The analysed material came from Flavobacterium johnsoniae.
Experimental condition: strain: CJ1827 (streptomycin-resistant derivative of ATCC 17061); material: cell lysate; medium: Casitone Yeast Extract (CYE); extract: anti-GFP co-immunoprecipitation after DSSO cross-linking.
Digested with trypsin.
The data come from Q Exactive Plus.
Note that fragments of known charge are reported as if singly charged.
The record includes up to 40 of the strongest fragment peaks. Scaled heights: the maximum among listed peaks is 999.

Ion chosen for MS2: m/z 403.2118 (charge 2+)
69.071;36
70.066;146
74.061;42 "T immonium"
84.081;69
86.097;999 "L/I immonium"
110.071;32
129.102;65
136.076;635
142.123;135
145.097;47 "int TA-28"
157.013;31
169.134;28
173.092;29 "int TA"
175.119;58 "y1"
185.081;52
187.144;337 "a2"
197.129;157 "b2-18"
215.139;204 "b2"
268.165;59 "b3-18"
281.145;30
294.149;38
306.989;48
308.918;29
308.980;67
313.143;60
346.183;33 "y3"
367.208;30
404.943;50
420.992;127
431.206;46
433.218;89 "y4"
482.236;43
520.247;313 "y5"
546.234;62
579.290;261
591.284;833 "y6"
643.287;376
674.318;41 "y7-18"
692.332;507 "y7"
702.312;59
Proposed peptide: ITASSGNR [99%]
Modifications: none
Elemental formula: C31H56N12O13
Calculated monoisotopic mass: 804.4090 Da
Explained intensity: 59%
Backbone bonds with an ion: 6 of 7
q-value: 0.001
Stretches of unproven order: G6-N7